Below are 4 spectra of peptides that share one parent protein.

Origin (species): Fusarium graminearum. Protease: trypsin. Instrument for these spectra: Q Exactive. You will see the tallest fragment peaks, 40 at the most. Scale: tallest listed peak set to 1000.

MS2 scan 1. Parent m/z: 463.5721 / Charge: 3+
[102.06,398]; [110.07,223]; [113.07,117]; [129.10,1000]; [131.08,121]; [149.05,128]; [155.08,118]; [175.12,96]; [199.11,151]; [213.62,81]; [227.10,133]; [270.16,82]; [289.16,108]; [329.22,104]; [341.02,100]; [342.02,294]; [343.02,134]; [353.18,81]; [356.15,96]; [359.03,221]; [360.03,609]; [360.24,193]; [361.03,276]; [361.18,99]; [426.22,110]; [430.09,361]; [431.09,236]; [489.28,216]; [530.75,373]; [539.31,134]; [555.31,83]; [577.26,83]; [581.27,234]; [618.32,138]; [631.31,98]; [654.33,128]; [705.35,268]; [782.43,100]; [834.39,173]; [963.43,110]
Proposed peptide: KVTPEESEEGRK [confident]
Peak assignments:
| m/z | ion |
|---|---|
| 102.06 | imm(E) |
| 129.10 | y1-H2O |
| 329.22 | b3 |
| 353.18 | y6^2+ |
| 356.15 | internal-PEE |
| 360.24 | y3 |
| 489.28 | y4 |
| 530.75 | y9^2+ |
| 555.31 | b5 |
| 581.27 | y10^2+ |
| 618.32 | y5 |
| 705.35 | y6 |
| 834.39 | y7 |
| 963.43 | y8 |

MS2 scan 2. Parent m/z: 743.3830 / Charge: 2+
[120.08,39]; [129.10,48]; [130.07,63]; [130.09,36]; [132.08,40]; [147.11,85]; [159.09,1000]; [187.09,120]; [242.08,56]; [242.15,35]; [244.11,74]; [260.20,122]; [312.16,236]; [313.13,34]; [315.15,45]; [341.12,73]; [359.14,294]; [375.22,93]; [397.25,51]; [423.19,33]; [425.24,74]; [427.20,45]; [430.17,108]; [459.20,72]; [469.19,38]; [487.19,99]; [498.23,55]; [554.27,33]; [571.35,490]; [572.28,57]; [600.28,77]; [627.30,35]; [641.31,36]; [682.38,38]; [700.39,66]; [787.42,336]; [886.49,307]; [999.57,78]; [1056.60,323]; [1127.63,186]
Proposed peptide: DGWAGLVSEPVDIK [confident]
Peak assignments:
| m/z | ion |
|---|---|
| 129.10 | y1-H2O |
| 130.09 | y1-NH3 |
| 147.11 | y1 |
| 159.09 | imm(W) |
| 242.15 | internal-AGL |
| 244.11 | internal-GW |
| 260.20 | y2 |
| 312.16 | internal-PVD |
| 315.15 | internal-GWA |
| 341.12 | b3-H2O |
| 359.14 | b3 |
| 375.22 | y3 |
| 425.24 | internal-PVDI |
| 430.17 | b4 |
| 459.20 | a5 |
| 469.19 | b5-H2O |
| 487.19 | b5 |
| 571.35 | y5 |
| 572.28 | a6 |
| 600.28 | b6 |
| 682.38 | y6-H2O |
| 700.39 | y6 |
| 787.42 | y7 |
| 886.49 | y8 |
| 999.57 | y9 |
| 1056.60 | y10 |
| 1127.63 | y11 |

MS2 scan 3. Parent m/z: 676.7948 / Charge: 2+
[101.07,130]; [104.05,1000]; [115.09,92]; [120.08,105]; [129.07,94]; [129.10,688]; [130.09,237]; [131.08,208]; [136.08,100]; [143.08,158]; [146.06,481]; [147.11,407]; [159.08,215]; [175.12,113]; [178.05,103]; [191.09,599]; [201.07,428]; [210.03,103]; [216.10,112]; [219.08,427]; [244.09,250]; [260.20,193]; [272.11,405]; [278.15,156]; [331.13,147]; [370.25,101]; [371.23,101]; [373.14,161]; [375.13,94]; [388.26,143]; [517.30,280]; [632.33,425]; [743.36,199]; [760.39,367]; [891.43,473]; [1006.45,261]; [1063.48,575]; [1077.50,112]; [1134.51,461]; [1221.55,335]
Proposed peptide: MSAGDMQDEQLK [confident]
Peak assignments:
| m/z | ion |
|---|---|
| 101.07 | imm(Q) |
| 104.05 | imm(M) |
| 129.07 | internal-AG |
| 129.10 | y1-H2O |
| 130.09 | y1-NH3 |
| 131.08 | internal-SA-CO |
| 147.11 | y1 |
| 159.08 | internal-SA |
| 191.09 | a2 |
| 201.07 | b2-H2O |
| 216.10 | internal-SAG |
| 219.08 | b2 |
| 244.09 | internal-QD |
| 260.20 | y2 |
| 272.11 | b3-H2O |
| 331.13 | internal-SAGD |
| 370.25 | y3-H2O |
| 371.23 | y3-NH3 |
| 373.14 | internal-QDE |
| 375.13 | internal-DMQ |
| 388.26 | y3 |
| 517.30 | y4 |
| 632.33 | y5 |
| 743.36 | y6-NH3 |
| 760.39 | y6 |
| 891.43 | y7 |
| 1006.45 | y8 |
| 1063.48 | y9 |
| 1134.51 | y10 |
| 1221.55 | y11 |

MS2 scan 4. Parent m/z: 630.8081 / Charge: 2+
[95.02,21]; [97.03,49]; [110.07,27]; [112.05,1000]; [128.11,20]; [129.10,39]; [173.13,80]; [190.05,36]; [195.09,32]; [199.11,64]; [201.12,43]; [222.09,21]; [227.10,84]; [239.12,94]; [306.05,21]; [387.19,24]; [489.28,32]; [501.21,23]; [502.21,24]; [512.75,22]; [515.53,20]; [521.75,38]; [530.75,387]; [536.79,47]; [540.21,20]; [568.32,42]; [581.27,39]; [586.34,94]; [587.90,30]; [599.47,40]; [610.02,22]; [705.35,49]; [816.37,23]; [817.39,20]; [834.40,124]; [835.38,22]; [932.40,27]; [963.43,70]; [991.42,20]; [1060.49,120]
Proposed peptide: VTPEESEEGRK [confident]
Peak assignments:
| m/z | ion |
|---|---|
| 129.10 | y1-H2O |
| 173.13 | a2 |
| 201.12 | b2 |
| 489.28 | y4 |
| 521.75 | y9-H2O^2+ |
| 530.75 | y9^2+ |
| 581.27 | y10^2+ |
| 705.35 | y6 |
| 834.40 | y7 |
| 963.43 | y8 |
| 1060.49 | y9 |

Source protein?
Nucleosome assembly protein (FUG_LOCUS421383, A0A4U9F585, Gibberella zeae).

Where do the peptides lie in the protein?
MSAGDMQDEQLK (12-23), DGWAGLVSEPVDIK (145-158), KVTPEESEEGRK (219-230), VTPEESEEGRK (220-230).

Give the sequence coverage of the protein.
38 of its 321 residues (12%).